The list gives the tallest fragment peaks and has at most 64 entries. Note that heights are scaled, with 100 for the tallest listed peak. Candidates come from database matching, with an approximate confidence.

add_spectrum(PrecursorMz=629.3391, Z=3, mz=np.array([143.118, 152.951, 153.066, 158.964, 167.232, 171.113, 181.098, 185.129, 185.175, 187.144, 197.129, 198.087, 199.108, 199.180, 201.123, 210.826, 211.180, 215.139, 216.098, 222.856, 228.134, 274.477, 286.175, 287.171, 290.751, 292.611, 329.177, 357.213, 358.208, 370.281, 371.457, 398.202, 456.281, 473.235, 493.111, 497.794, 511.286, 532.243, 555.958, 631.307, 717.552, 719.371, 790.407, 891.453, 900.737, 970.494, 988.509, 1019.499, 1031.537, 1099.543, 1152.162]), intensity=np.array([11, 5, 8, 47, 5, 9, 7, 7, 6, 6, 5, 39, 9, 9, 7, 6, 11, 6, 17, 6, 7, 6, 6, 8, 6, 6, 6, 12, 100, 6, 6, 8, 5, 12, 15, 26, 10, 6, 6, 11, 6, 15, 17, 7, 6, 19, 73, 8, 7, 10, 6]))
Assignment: GSAVTIAAVQPTAFVDPGGK
Estimated confidence: good, 90%
Lower-ranked matches: nothing close
Modified residues: none
Calculated monoisotopic mass: 1884.9945 Da
Matched intensity: 64%
Bonds covered: 7 of 19
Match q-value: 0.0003
Source protein: Blue (type 1) copper domain-containing protein (NVIE_024190, A0A060HJE2)
Residues: 100-119
Assignments: y(4) 358.208, y(10) 988.509, b(3)-H2O 198.087, y(10)-H2O 970.494, b(3) 216.098, y(8) 790.407, y(7) 719.371, y(5) 473.235, internal-TIAA 357.213, internal-AV-CO 143.118, internal-PTAFVD 631.307, b(6)-H2O 511.286, y(11)-NH3 1099.543, internal-AV 171.113, internal-PT 199.108, b(5)-H2O 398.202, internal-VQ 228.134, internal-VT 201.123, y(9) 891.453, internal-IA 185.129, internal-PT-H2O 181.098, internal-TIA 286.175, internal-TI 215.139, internal-TI-CO 187.144, internal-TI-H2O 197.129

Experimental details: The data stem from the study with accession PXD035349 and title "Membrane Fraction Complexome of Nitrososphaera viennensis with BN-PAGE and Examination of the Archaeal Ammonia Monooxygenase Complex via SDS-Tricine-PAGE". The sample under study is from Nitrososphaera viennensis EN76. Sample conditions: strain: EN76; material: membrane fraction; medium: freshwater medium with ammonium chloride and pyruvate; setting: continuous bioreactor culture; extract: n-dodecyl-beta-D-maltoside solubilised membrane proteins, gel bands. Peptides were produced with trypsin as the protease. MS/MS acquired on Q Exactive HF. The software merged each recognised isotope cluster into one peak at charge 1.